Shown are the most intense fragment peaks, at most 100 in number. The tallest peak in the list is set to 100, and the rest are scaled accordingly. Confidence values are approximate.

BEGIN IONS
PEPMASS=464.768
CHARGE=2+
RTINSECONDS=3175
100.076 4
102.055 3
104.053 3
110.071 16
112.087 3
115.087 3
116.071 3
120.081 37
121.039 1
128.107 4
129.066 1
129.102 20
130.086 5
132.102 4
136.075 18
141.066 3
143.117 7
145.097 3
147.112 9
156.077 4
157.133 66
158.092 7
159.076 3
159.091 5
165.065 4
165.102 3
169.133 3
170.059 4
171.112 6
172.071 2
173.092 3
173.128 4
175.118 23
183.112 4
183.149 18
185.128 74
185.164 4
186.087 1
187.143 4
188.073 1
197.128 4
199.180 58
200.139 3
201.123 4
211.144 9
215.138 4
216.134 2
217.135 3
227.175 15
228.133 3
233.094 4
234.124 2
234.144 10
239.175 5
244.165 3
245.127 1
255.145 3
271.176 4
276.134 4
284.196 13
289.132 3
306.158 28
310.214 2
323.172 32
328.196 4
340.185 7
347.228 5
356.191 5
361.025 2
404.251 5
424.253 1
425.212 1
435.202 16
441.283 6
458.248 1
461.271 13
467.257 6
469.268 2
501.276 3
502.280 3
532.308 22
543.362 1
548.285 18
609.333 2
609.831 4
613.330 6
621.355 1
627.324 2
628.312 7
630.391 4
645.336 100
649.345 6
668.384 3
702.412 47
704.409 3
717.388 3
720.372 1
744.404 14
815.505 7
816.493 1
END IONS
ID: ALVPLEMR (confidence 99%)
Chemical formula: C41H73N11O11S; Cleavages seen: 6 of 7; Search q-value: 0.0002; Measured neutral mass: 927.521 Da; Residues whose order the peaks leave open: A1-L2
Peaks accounted for:
- 102.055: E immonium
- 104.053: M immonium
- 112.087: R-NH3 immonium
- 157.133: a2
- 158.092: y1-NH3
- 169.133: internal VP-CO
- 175.118: y1
- 183.149: internal PL-CO
- 185.128: b2
- 197.128: internal VP
- 211.144: internal PL
- 284.196: b3
- 289.132: y2-NH3
- 306.158: y2
- 310.214: internal LVP
- 323.172: y5++
- 340.185: internal PLE
- 435.202: y3
- 548.285: y4
- 627.324: y5-H2O
- 628.312: y5-NH3
- 645.336: y5
- 744.404: y6

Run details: Sample species: Drosophila melanogaster. Proteins were digested with trypsin. The spectra come from Q Exactive, and fragmentation was by HCD.